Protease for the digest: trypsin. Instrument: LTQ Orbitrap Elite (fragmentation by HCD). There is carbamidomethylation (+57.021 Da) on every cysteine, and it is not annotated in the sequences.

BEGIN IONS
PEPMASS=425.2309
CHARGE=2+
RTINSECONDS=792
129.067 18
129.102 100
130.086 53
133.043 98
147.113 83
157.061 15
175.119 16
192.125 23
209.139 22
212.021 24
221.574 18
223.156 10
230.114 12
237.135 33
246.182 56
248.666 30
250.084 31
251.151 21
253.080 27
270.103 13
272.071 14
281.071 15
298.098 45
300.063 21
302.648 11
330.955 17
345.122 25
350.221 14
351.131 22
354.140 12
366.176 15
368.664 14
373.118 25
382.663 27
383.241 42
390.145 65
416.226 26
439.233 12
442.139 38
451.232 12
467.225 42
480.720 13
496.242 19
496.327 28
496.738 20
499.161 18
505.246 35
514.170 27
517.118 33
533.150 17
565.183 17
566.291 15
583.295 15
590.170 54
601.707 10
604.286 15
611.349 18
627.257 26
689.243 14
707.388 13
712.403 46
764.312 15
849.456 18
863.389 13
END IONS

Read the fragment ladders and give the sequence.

The precursor appears at m/z 425.2309 with charge 2+; its neutral mass is 848.447 Da.

y ions in order from the C-terminus, measured from water plus a proton (19.018):
y1 147.113: +128.095 = K
y2 246.182: +99.069 = V
y3 383.241: +137.059 = H
y4 496.327: +113.086 = L/I
y5 611.349: +115.022 = D
y6 712.403: +101.054 = T
From the final y ion to the whole peptide (MH+): 137.05 = H

b ions, from the N-terminus, starting at a proton (1.007):
b(n) 354.140: +353.133 = a gap, not read here
b(n) 467.225: +113.085 = L/I
b(n) 604.286: +137.061 = H
Step from the last b ion to MH+ less water: 227.16 = a gap, perhaps A + R, or K + V

It matches HTDLHVK, which is 848.450 Da by calculation. The steps do not tell L from I, so the letters chosen there are not shown by the ladders.

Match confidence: secure
Peak annotations: 129.102 [y1-H2O], 130.086 [y1-NH3], 147.113 [y1], 246.182 [y2], 248.666 [y4++], 302.648 [b5++], 350.221 [LHV internal], 354.140 [b3], 366.176 [DLH internal], 383.241 [y3], 416.226 [p-H2O++], 439.233 [a4], 467.225 [b4], 496.327 [y4], 604.286 [b5], 611.349 [y5], 712.403 [y6], 849.456 [p]